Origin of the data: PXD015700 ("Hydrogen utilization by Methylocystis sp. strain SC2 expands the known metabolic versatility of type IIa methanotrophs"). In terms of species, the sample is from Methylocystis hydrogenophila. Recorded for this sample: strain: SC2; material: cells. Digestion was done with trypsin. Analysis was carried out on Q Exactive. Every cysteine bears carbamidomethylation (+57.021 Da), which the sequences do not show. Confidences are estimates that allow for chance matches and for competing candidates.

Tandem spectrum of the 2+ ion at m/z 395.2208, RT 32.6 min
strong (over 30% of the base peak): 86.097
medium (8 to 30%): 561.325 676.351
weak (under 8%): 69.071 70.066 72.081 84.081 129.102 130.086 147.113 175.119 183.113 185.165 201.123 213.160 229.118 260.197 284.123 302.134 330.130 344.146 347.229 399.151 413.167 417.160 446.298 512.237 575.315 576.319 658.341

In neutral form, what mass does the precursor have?
788.427 Da; that is (m/z − 1.00728) times 2.

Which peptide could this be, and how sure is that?
1) IDDVSLK, probability 0.99

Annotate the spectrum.
imm. V: 72.081
imm. K-NH3: 84.081
imm. L/I: 86.097
y1-H2O: 129.102
y1-NH3: 130.086
y1: 147.113
a2: 201.123
b2: 229.118
y2: 260.197
internal-DVS-H2O: 284.123
internal-DVS: 302.134
internal-DDV: 330.130
b3: 344.146
y3: 347.229
internal-DDVS: 417.160
y4: 446.298
b5-H2O: 512.237
y5: 561.325
y6-H2O: 658.341
y6: 676.351

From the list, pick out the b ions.
b2 and b3.